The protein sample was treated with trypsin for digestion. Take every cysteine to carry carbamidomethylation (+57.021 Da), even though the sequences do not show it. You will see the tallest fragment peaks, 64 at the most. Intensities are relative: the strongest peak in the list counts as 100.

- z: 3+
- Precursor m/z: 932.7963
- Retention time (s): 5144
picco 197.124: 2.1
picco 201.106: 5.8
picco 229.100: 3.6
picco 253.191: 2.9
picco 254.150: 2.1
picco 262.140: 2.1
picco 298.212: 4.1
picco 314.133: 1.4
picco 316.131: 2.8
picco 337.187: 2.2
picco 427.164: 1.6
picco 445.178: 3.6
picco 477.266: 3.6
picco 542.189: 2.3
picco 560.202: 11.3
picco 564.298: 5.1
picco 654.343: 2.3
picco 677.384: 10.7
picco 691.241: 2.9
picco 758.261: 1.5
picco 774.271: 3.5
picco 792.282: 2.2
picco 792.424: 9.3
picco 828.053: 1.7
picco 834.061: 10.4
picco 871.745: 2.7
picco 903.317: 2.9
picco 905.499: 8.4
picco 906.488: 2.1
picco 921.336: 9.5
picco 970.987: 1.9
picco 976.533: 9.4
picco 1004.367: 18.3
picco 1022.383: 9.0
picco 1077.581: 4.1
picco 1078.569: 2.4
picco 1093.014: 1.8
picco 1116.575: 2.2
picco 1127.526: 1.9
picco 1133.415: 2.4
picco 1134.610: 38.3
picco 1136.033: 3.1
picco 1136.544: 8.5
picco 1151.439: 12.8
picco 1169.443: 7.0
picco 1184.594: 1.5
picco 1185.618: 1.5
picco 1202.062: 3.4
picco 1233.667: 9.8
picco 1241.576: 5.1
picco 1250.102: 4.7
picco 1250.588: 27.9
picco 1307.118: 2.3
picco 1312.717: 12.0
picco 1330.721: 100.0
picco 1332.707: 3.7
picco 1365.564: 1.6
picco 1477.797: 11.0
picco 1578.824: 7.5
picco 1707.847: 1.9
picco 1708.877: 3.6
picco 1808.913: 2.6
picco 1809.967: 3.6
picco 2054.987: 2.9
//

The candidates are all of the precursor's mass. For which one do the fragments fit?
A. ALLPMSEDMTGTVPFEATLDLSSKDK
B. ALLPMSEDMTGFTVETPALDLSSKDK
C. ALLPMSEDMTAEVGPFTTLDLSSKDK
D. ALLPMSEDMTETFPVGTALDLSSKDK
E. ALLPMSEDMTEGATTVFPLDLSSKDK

D, sequence ALLPMSEDMTETFPVGTALDLSSKDK. Totals of matched b and y ions: 13 for A, 13 for B, 12 for C, 19 for D and 13 for E.

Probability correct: 99%
Identified fragments: {"1330.721": "y13", "1134.610": "y11", "1312.717": "y13-H2O", "560.202": "int. PMSED", "1477.797": "y14", "677.384": "y6", "1233.667": "y12", "976.533": "y9", "792.424": "y7", "905.499": "y8", "1578.824": "y15", "201.106": "int. PM-CO", "1241.576": "y23-NH3^2+", "564.298": "y5", "1250.102": "y23^2+", "298.212": "b3", "1077.581": "y10", "477.266": "y4", "229.100": "int. PM", "445.178": "int. PMSE", "1136.033": "y21^2+", "691.241": "int. PMSEDM", "2054.987": "y19", "316.131": "int. PMS", "1808.913": "y17", "1116.575": "y11-H2O", "254.150": "int. PVG", "262.140": "y2", "1707.847": "y16", "1127.526": "y21-NH3^2+"}